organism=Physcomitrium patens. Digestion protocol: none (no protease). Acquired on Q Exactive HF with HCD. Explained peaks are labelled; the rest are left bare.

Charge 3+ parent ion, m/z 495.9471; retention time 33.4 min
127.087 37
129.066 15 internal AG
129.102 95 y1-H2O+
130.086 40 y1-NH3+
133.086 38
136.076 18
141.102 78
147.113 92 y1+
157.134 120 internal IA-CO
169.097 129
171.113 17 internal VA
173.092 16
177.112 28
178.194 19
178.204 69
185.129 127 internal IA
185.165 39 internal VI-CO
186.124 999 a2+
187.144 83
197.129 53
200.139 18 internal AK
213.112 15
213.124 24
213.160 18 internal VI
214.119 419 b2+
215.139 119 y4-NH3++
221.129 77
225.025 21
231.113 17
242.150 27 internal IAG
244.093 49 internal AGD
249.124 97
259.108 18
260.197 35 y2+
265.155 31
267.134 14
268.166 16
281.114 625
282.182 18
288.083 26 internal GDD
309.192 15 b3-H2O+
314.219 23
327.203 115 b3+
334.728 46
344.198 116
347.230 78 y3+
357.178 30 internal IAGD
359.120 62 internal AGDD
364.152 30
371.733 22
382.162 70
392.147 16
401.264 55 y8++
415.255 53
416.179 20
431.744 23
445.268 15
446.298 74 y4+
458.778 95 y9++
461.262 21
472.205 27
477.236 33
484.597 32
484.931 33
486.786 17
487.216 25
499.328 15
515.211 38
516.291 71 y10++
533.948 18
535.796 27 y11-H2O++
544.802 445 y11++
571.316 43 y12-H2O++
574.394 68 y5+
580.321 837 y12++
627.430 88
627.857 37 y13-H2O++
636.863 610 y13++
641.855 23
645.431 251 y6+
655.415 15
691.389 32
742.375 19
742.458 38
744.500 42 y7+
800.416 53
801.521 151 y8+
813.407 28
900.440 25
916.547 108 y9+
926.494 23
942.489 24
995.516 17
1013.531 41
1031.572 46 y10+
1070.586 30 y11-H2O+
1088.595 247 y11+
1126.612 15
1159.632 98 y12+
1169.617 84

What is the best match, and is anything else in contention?
NVIAGDDGVAKVSLK
Probability: 0.99

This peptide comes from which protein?
Superoxide dismutase [Cu-Zn] (PHYPA_025282, A0A2K1IVN7), residues 129 to 143.